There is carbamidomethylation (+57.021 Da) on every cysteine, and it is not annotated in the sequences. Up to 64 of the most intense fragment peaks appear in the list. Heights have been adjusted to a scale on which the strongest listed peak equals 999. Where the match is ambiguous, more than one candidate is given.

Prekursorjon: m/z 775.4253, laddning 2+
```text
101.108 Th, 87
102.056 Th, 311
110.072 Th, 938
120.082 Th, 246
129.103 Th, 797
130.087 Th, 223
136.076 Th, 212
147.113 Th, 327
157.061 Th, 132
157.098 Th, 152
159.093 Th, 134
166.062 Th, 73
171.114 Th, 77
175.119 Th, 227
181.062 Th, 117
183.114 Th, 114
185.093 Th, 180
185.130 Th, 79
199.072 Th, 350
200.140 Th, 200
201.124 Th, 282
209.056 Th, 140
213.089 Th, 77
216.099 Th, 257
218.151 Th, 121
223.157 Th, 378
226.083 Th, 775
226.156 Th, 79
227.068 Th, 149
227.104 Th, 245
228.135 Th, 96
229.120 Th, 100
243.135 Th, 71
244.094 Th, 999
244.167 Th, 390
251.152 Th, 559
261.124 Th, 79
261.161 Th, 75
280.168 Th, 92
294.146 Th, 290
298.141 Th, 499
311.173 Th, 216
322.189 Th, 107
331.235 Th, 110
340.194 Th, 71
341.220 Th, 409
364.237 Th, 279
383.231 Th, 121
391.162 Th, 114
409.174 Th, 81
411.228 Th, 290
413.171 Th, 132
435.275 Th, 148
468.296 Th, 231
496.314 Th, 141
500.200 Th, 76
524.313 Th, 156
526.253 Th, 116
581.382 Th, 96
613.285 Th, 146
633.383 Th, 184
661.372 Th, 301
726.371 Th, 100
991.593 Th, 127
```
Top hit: ENISDPEALLHIAK
Assignment confidence: 99%
Mods: none
Formula: C68H112N18O23
Explained intensity: 55%
Backbone bonds with an ion: 7 of 13
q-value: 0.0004
Order not shown by the fragments: E1-N2, I3-D5, P6-L9
Assigned peaks: 101.108 imm K; 102.056 a1; 110.072 imm H; 129.103 y1-H2O; 130.087 y1-NH3; 147.113 y1; 200.140 y2-H2O; 201.124 y2-NH3; 216.099 a2; 218.151 y2; 226.083 b2-H2O; 227.068 b2-NH3; 244.094 b2; 298.141 int. PEA; 322.189 int. HIA; 331.235 y3; 364.237 int. LLH; 411.228 int. PEAL; 413.171 int. DPEA; 435.275 int. ALLH; 468.296 y4; 524.313 int. PEALL; 581.382 y5; 661.372 int. PEALLH; 991.593 y9

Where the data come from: Organisms in this study: Rattus norvegicus and Clonorchis sinensis. Proteins in urea lysis buffer were acetone precipitated, reduced, alkylated and trypsin digested, then desalted on Strata X SPE. NanoLC (EASY-nLC 1000, C18) coupled to an LTQ Orbitrap Elite, data-dependent top-20 HCD. Sample conditions: time: adult stage. For digestion, trypsin was used. Mass spectrometer: LTQ Orbitrap Elite.